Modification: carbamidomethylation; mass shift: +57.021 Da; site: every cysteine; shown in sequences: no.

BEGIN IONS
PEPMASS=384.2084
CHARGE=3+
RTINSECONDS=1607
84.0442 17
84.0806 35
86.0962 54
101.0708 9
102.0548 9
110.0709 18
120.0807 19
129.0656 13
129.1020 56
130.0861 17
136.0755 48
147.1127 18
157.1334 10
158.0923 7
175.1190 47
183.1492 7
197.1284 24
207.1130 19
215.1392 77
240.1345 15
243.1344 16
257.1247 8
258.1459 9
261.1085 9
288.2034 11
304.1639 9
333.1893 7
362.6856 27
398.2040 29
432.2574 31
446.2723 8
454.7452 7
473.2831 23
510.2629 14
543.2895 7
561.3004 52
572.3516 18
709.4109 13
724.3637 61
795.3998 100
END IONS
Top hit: LEIAYEKER
Estimated probability: 0.99
Precursor error: +0.3 ppm
Explained intensity: 69%
Backbone bonds with an ion: 7 of 8
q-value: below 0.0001
Order not fixed by the main ion series: L1-E2
Peak assignments: imm E-H2O at 84.04; imm K-NH3 at 84.08; imm L/I at 86.10; imm E at 102.05; imm Y at 136.08; y1-NH3 at 158.09; y1 at 175.12; a2 at 215.14; EK-H2O internal at 240.13; b2 at 243.13; EK internal at 258.15; y2 at 304.16; y5^2 at 362.69; y6^2 at 398.20; y3 at 432.26; y7^2 at 454.75; y8-H2O^2 at 510.26; y4-H2O at 543.29; y4 at 561.30; y5 at 724.36; y6 at 795.40

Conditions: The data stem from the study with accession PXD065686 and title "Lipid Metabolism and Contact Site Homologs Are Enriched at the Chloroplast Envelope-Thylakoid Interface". organism=Lathyrus oleraceus. Experimental condition: material: chloroplast membrane fraction; extract: sucrose gradient membrane fraction, in-gel tryptic digest. The protease here was trypsin. The mass spectrometer used for acquisition was Orbitrap Eclipse.